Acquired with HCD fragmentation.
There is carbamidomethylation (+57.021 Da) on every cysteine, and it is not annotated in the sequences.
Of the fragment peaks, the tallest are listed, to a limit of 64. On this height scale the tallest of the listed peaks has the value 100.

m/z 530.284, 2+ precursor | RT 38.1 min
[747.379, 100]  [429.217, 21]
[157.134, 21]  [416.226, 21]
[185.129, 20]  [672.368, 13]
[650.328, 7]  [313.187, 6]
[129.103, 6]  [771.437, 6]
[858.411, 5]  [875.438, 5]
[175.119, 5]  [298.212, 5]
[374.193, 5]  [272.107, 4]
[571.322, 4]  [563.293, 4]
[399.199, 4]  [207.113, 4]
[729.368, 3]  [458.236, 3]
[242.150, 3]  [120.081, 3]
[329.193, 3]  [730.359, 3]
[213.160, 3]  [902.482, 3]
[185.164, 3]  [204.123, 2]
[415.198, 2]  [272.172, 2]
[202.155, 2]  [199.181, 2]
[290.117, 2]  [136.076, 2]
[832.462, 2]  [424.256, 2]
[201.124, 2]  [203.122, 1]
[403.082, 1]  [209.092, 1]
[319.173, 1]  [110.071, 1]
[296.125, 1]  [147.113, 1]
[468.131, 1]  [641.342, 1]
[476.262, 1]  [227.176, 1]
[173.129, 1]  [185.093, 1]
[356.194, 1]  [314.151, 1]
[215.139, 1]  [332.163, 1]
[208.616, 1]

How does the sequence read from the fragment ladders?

The precursor at m/z 530.284 with charge 2+ has a neutral mass of 1058.553 Da.

y ladder, starting at 19.018 for water plus a proton, read from the C-terminus:
y1 175.119: +156.101 = R
y3 319.173: +144.054 = tentatively G + S, order unknown
y4 416.226: +97.053 = P
y5 563.293: +147.067 = F
y6 650.328: +87.035 = S
y7 747.379: +97.051 = P
y8 875.438: +128.059 = Q
What is left from the last y ion to MH+: 184.12 = tentatively A + L/I, order unknown

Reading from the N-terminal end, the b series starts at a proton (1.007):
b2 185.129: +184.122 = tentatively A + L/I, order unknown
b3 313.187: +128.058 = Q

Sequence with mass gaps: {184.122}QPSFP{144.054}R.

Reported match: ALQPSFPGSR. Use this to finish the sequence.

184.122 Da is AL, whose residues add up to 184.121.
144.054 Da is GS, whose residues add up to 144.053.
Peptide mass: 1058.551 Da (calculated).

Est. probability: 99%
Matched peaks: imm. F = 120.08, a2 = 157.13, y1 = 175.12, int. PS = 185.09, b2 = 185.13, int. LQ = 242.15, b3 = 313.19, int. PSF-H2O = 314.15, y3 = 319.17, int. PSF = 332.16, y7++ = 374.19, y4-NH3 = 399.20, y4 = 416.23, y8-H2O++ = 429.22, y5 = 563.29, y6 = 650.33, y7-H2O = 729.37, y7-NH3 = 730.36, y7 = 747.38, y8-NH3 = 858.41, y8 = 875.44